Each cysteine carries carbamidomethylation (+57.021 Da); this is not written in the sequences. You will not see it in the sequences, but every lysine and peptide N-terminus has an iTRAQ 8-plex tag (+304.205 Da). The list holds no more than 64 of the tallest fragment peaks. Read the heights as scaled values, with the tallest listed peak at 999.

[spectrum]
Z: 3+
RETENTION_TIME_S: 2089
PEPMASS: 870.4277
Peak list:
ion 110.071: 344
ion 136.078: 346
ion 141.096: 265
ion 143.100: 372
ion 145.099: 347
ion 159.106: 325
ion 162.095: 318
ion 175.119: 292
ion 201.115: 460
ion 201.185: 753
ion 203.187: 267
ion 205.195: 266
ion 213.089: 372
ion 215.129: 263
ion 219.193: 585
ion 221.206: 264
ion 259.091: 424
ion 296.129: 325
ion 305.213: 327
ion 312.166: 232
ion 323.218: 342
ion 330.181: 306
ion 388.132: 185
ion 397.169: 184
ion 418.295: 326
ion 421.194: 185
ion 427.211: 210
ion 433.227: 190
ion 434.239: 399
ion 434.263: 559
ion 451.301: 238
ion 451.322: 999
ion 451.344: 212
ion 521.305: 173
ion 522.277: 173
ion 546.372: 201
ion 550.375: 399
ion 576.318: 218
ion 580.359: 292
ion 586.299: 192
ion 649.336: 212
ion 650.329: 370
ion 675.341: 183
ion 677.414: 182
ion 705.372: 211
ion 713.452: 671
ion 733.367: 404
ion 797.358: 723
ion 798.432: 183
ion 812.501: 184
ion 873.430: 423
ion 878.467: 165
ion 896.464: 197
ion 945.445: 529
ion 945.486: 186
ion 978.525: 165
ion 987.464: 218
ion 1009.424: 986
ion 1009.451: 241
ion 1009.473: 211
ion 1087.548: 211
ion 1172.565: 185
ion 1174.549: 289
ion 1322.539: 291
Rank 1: ESEM(+15.99)PDPSELFTNVYVK
Estimated confidence: high, 99%
Mods: oxidation on M4; Elemental formula: C102[13C]14H181N25[15N]2O38S; Share of listed intensity explained: 32%; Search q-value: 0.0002; Protein's organism: Arachis hypogaea; Order not fixed by the main ion series: P5-D6, P7-E9, L10-N13
Matched peaks:
136.08 → immonium Y
305.21 → intact tag
397.17 → PDPS internal
434.26 → b1
451.32 → y1
521.31 → b2
550.38 → y2
650.33 → b3
675.34 → PSELFT internal
713.45 → y3
733.37 → b4-CH4SO
797.36 → b4
812.50 → y4
945.45 → b6-CH4SO
1009.45 → b6
1322.54 → b9

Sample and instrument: Species of origin: Arachis hypogaea. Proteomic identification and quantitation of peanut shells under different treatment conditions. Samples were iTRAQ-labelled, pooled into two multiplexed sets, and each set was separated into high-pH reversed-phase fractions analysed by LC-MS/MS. Digested with trypsin. Tandem mass spectra were obtained on TripleTOF 5600.